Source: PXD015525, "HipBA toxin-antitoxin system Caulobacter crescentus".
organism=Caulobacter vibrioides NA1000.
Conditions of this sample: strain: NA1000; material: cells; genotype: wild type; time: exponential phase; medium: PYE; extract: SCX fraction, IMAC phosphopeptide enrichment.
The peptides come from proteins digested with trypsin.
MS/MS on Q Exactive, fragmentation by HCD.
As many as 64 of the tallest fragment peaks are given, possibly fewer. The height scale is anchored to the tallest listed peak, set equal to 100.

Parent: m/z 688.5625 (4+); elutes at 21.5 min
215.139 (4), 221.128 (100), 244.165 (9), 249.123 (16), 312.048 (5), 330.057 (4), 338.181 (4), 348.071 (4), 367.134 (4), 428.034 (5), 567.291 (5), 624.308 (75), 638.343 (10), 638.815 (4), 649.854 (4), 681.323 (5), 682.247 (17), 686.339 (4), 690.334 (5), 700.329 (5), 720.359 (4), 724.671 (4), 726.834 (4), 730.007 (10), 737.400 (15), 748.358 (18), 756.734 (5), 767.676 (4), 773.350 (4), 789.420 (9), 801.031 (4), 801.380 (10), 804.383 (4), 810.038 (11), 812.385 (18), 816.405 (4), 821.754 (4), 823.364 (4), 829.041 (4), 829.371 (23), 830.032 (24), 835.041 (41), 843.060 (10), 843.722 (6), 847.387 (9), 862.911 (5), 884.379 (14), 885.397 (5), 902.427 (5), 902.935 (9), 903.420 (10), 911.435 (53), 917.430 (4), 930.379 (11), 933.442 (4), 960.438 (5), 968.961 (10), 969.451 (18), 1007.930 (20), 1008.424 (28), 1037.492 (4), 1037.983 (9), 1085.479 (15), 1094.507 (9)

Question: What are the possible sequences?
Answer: TFWENHDPTQGMRQGNDIGTQYR (secure, 99%)

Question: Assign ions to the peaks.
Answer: {"221.128": "a2", "249.123": "b2", "338.181": "y2", "367.134": "int. NHD", "567.291": "y4", "624.308": "y5", "720.359": "y6-NH3", "730.007": "y19³⁺", "737.400": "y6", "748.358": "y13²⁺", "812.385": "y14²⁺", "835.041": "y21³⁺", "862.911": "y15²⁺", "884.379": "b15-H2O²⁺", "902.427": "y16-H2O²⁺", "902.935": "y16-NH3²⁺", "911.435": "y16²⁺", "930.379": "b7", "960.438": "y17-NH3²⁺", "968.961": "y17²⁺", "1007.930": "b17²⁺", "1008.424": "b17²⁺ iso1", "1037.492": "y18²⁺", "1085.479": "y19-H2O²⁺", "1094.507": "y19²⁺"}

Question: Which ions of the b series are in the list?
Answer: b2, b7 and b17.